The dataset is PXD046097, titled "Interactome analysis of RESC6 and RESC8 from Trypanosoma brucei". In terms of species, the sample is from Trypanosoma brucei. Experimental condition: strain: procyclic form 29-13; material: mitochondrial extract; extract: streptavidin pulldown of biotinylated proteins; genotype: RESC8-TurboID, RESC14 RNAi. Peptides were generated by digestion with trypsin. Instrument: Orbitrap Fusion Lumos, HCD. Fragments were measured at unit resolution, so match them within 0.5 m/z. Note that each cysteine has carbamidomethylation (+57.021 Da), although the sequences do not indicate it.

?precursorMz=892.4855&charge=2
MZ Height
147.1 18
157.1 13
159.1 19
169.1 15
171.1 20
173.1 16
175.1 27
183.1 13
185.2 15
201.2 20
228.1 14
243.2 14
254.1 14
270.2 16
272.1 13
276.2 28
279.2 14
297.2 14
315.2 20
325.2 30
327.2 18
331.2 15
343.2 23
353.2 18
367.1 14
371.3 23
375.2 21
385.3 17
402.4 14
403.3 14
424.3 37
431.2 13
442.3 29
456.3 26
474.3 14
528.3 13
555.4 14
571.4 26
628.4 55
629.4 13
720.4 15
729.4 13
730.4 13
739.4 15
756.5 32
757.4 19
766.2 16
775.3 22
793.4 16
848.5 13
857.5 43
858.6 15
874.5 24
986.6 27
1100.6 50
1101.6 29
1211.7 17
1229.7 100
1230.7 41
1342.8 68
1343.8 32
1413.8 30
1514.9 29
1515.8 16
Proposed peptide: GLVTAIENETQGPVVTR, probability 99%
Mods: none
Elemental formula: C76H130N22O27
Precursor error: +5.0 ppm
Intensity explained: 66%
From protein: Flagellum targeting protein kharon1 (Tb10.6k15.1500, Q38A80)
Position in protein: 57-73
Measured neutral mass: 1782.956 Da
Cleavage: one end was not made by the enzyme
Peak labels: y1-18 157.1 | b2 171.1 | y1 175.1 | b3 270.2 | y2 276.2 | a4 343.2 | b4-18 353.2 | b4 371.3 | y3 375.2 | b5-18 424.3 | b5 442.3 | y4-18 456.3 | y4 474.3 | b6 555.4 | y5 571.4 | y6 628.4 | y6 isotope 629.4 | y7-17 739.4 | y7 756.5 | y7 isotope 757.4 | y8 857.5 | y8 isotope 858.6 | y9 986.6 | y10 1100.6 | y10 isotope 1101.6 | y11-18 1211.7 | y11 1229.7 | y11 isotope 1230.7 | y12 1342.8 | y12 isotope 1343.8 | y13 1413.8 | y14 1514.9 | y14 isotope 1515.8